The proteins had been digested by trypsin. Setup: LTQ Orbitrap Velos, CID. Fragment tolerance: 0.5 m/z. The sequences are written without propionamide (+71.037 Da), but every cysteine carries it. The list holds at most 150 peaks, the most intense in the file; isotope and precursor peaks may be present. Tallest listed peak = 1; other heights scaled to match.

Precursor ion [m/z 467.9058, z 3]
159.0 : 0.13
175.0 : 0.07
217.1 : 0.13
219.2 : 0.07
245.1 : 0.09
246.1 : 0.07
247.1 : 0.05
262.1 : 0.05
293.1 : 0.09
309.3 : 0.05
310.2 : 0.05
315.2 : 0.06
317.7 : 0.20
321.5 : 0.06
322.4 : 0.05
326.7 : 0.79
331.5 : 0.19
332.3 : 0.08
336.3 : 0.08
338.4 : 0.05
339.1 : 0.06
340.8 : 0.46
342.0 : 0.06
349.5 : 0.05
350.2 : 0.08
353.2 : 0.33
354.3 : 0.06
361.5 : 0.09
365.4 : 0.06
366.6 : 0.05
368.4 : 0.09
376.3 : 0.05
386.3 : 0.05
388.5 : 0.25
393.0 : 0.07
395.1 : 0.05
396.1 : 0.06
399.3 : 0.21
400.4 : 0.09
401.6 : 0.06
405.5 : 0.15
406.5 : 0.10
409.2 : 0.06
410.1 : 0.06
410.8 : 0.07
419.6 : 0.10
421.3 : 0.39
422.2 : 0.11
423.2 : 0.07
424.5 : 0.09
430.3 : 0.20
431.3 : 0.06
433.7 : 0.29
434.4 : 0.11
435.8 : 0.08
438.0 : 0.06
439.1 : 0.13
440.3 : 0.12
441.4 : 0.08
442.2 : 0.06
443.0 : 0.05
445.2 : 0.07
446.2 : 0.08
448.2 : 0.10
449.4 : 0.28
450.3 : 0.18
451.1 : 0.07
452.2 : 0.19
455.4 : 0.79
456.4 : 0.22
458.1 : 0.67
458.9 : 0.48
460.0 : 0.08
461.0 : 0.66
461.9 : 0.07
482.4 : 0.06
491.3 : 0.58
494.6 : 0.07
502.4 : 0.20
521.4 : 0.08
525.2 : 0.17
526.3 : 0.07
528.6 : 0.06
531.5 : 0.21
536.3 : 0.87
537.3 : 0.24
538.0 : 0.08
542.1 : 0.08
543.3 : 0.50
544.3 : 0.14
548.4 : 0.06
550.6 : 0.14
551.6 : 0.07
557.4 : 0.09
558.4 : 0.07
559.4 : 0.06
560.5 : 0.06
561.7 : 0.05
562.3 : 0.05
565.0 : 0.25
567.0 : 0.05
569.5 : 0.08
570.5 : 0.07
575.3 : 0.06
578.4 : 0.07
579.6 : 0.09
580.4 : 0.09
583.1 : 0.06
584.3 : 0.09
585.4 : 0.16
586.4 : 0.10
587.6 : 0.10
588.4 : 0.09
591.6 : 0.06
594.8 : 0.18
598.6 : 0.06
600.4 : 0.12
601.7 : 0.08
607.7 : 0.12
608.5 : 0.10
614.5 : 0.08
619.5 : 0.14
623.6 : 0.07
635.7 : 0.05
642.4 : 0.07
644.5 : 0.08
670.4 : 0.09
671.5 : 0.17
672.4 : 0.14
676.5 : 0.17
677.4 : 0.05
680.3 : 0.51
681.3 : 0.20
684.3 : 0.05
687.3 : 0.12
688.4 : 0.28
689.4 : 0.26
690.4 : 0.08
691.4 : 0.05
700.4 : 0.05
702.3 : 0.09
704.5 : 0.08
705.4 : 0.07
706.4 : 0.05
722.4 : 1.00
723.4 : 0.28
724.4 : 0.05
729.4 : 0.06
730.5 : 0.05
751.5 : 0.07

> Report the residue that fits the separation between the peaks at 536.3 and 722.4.
Difference 186.1, in line with tryptophan (W) (residue mass 186.1).

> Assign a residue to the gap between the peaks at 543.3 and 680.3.
Gap 137.0: histidine (H), residue mass 137.1.

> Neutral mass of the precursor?
1400.696 Da, calculated as (m/z − 1.00728) × 3.

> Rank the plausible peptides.
RLEGSHWDFVR (99%)

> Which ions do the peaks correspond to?
m/z 340.8: b(6) 2+
m/z 399.3: b(3)
m/z 421.3: y(3)
m/z 422.2: y(3) isotope
m/z 430.3: y(6) 2+
m/z 491.3: b(8) 2+
m/z 502.4: y(8) 2+
m/z 536.3: y(4)
m/z 537.3: y(4) isotope
m/z 543.3: b(5)
m/z 544.3: b(5) isotope
m/z 565.0: b(9) 2+
m/z 614.5: b(10) 2+ or y(10)-H2O 2+
m/z 680.3: b(6)
m/z 681.3: b(6) isotope
m/z 722.4: y(5)
m/z 723.4: y(5) isotope

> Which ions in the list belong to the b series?
b3, b5, b6, b8 and b9.